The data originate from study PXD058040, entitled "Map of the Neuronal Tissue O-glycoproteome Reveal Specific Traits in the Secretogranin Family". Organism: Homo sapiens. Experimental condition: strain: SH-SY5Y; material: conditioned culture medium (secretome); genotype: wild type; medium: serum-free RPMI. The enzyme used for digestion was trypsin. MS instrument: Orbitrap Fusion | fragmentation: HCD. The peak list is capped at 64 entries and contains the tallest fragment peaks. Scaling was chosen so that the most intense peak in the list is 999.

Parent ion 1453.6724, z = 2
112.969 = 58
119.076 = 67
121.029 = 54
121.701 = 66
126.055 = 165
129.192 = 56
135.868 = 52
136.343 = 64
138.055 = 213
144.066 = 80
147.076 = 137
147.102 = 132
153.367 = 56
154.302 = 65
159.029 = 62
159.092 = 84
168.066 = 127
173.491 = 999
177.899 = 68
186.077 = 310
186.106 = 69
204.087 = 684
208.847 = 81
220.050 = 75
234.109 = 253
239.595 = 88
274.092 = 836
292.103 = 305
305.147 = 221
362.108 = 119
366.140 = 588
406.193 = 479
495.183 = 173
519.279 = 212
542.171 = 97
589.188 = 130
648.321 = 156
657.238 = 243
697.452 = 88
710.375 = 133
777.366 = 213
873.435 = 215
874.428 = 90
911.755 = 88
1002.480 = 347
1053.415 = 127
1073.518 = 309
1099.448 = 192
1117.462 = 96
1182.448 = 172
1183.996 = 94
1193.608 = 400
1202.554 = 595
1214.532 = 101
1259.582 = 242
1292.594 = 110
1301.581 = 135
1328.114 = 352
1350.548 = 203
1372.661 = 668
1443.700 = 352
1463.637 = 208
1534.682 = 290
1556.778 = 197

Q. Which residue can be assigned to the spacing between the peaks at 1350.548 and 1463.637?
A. They sit 113.089 apart, and that matches leucine or isoleucine (L/I) (residue mass 113.084).

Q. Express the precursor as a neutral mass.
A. It comes to 2905.330 Da, via (m/z − 1.00728) × 2.

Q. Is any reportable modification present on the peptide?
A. None to report.

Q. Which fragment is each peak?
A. y1 +Q at 147.076, y2 +S at 234.109, y3 +A at 305.147, y4 +T at 406.193, y5 +L at 519.279, y6 +E at 648.321, y7 +E at 777.366, y12 at 1350.548, y13 +L at 1463.637, y14 +A at 1534.682, b7 at 710.375, b8 +Y at 873.435, b9 +E at 1002.480, b10 +A at 1073.518, b11 +E at 1202.554, b12 +G at 1259.582, b13 +L at 1372.661, b14 +A at 1443.700, b15 +L at 1556.778

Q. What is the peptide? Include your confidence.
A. AIPELDAYEAEGLALDDEDVEELTASQ
Est. probability: 99%
Runners-up: -